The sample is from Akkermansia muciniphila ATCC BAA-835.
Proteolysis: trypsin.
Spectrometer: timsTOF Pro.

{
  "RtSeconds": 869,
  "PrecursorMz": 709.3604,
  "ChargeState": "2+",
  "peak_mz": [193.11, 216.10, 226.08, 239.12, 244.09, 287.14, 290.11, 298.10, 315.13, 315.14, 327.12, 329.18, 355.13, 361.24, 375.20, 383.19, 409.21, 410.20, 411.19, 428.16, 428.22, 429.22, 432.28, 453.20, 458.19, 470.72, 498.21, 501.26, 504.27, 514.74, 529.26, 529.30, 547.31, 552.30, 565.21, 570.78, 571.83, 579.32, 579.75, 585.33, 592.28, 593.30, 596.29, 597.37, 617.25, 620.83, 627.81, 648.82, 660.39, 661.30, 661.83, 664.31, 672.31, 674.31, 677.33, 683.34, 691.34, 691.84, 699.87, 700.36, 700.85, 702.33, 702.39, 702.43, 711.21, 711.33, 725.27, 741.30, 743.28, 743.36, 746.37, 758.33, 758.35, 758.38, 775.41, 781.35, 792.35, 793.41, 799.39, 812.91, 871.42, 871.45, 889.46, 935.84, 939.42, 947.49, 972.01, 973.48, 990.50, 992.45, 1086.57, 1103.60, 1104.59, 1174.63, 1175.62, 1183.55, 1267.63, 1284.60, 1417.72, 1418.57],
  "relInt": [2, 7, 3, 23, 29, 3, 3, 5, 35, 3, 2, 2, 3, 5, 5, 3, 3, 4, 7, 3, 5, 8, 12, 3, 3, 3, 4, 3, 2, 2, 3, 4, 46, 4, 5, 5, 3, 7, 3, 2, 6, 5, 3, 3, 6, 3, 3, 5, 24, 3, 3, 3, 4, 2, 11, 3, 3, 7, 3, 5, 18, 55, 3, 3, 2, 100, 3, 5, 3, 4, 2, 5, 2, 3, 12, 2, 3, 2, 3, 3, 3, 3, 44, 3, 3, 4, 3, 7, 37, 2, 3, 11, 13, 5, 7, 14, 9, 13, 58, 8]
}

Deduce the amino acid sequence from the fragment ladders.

The neutral mass is 1416.706 Da for the 2+ precursor at m/z 709.3604.

y series from the C-terminal end, starting value H2O + H+ (19.018):
y 361.24: +342.22 = an unresolved gap
y 432.28: +71.04 = A
y 547.31: +115.03 = a gap consistent with D
y 660.39: +113.08 = L/I
y 775.41: +115.02 = D
y 889.46: +114.05 = N
y 990.50: +101.04 = T
y 1103.60: +113.10 = L/I
y 1174.63: +71.03 = A
End of the y ladder to MH+: 243.08 = a gap (could be D + Q, or E + N, or G + W, in either order)

b-ion series, N-terminus onward, starting at 1.007 (a proton):
b2 244.09: +243.08 = a gap (could be D + Q, or E + N, or G + W, in either order)
b3 315.13: +71.04 = A
b4 428.22: +113.09 = L/I
b5 529.26: +101.04 = T
b7 758.33: +229.07 = a gap (could be D + N, in either order)
b8 871.42: +113.09 = L/I

So far the sequence reads <gap 243.08>ALTNDL<gap 115.03>A<gap 342.22>, with masses in place of the unread parts. Leu and Ile weigh the same, so both are written L.

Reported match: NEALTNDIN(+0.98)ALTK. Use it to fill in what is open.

- NE: calculated 243.086, observed 243.08
- N(+0.98): calculated 115.027, observed 115.03
- LTK: calculated 342.227, observed 342.22
Its calculated mass is 1416.710 Da, and the precursor gives 1416.706.

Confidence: confident
Fragment annotation: {"y3+ +LTK": 361.24, "y4+ +A": 432.28, "y5+ +N(+0.98)": 547.31, "y6+ +I": 660.39, "y7+ +D": 775.41, "y8+ +N": 889.46, "y9+ +T": 990.50, "y10+ +L": 1103.60, "y10++": 552.30, "y11+ +A": 1174.63, "b2+ +NE": 244.09, "b3+ +A": 315.13, "b4+ +L": 428.22, "b5+ +T": 529.26, "b7+ +ND": 758.33, "b8+ +I": 871.42, "y5-H2O+": 529.30, "y7-NH3+": 758.38, "y8-H2O+": 871.45, "y9-NH3+": 973.48, "y10-NH3+": 1086.57, "y11-NH3++": 579.32, "b2-H2O+": 226.08, "b3-NH3+": 298.10, "b4-H2O+": 410.20, "b4-NH3+": 411.19, "b7-NH3+": 741.30, "a3+": 287.14, "precursor-H2O++": 700.36, "precursor-NH3++": 700.85, "precursor+": 1417.72, "internal LTN": 329.18, "internal NDIN(+0.98)": 458.19}